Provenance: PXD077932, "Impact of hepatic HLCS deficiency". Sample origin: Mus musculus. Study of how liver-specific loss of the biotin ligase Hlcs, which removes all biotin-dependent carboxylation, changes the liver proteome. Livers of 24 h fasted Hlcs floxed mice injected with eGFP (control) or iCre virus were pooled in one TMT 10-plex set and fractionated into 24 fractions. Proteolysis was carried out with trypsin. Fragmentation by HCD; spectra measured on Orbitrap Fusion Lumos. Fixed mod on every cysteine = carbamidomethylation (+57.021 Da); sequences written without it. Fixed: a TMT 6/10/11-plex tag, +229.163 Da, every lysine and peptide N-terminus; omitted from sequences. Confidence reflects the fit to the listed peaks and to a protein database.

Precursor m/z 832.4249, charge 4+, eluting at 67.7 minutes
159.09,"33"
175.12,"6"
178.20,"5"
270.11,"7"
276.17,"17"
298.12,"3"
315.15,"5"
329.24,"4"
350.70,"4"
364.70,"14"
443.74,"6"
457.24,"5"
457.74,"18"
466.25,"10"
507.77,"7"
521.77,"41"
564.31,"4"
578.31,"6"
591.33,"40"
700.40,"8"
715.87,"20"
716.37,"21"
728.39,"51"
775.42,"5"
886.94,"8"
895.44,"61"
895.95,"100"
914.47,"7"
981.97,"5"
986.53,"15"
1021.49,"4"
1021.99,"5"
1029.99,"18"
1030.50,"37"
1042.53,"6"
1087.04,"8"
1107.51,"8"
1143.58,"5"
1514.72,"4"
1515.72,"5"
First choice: VFDHWQILPGDPFDNSSRPSQVVAETR - very likely
Explained intensity: 87%
Backbone bonds with an ion: 12 of 26
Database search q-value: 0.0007
Peptide ends: one end was not made by the enzyme
Order not shown by the fragments: F2-D3, P9-D11, P12-D14, N15-R18, P19-E25
Marked peaks:
159.09: immonium W
175.12: y1
270.11: internal PGD
276.17: y2
315.15: internal WQ
329.24: b1
364.70: b4^2
457.74: b5^2
521.77: b6^2
578.31: b7^2
591.33: b3
700.40: a4
715.87: y13^2
716.37: y13^2 13C
728.39: b4
886.94: y16-17^2
895.44: y16^2
895.95: y16^2 13C
914.47: b5
986.53: y9
1021.49: y19-17^2
1021.99: y19-17^2 13C
1029.99: y19^2
1030.50: y19^2 13C
1042.53: b6